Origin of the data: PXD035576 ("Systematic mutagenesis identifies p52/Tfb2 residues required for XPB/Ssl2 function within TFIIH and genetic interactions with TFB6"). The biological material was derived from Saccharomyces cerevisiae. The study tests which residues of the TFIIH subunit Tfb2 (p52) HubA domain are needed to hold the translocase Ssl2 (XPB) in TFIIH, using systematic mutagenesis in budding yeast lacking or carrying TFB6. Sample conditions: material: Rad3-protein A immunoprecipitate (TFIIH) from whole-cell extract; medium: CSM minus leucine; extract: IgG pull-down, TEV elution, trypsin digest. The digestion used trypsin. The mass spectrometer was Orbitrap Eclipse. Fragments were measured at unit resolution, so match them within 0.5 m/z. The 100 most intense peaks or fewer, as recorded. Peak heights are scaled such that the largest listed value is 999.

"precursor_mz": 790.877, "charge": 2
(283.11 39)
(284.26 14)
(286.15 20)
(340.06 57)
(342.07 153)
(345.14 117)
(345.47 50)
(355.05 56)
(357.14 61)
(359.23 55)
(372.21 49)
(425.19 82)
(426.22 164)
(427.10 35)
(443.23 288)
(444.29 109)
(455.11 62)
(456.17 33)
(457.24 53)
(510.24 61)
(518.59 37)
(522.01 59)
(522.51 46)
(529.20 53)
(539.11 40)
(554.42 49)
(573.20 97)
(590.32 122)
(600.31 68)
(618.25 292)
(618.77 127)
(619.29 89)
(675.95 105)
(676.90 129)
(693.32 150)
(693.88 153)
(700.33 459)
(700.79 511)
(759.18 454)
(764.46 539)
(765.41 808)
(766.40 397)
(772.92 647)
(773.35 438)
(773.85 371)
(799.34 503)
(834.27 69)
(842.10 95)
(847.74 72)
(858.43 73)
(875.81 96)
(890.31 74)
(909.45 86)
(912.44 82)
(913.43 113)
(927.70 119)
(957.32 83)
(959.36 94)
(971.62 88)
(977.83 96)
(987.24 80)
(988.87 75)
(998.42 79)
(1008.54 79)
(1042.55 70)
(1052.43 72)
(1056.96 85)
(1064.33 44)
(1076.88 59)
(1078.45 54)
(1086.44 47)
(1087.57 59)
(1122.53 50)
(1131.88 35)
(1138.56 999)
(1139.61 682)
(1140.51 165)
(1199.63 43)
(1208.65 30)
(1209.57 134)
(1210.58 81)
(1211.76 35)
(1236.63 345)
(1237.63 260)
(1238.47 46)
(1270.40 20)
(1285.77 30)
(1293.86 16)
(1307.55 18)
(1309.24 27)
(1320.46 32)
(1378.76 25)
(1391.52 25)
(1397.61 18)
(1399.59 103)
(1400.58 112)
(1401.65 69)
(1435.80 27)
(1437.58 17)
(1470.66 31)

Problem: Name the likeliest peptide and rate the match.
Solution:
  SNGLAPEIPEDLYY	0.99

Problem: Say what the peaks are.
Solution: y2 345.14, b4 372.21, b5-H2O 425.19, b5-NH3 426.22, b5-NH3 M+1 427.10, b5 443.23, b5 M+1 444.29, y4 573.20, b8-H2O 764.46, b8-NH3 765.41, b8-NH3 M+1 766.40, y6 799.34, y7 912.44, b10 1008.54, y9 1138.56, y9 M+1 1139.61, a12 1208.65, y10 1209.57, y10 M+1 1210.58, b12 1236.63, b12 M+1 1237.63, b13 1399.59, b13 M+1 1400.58

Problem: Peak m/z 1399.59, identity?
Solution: The peak at m/z 1399.59 is assigned to b13, which represents the first 13 residues (SNGLAPEIPEDLY), charge 1+.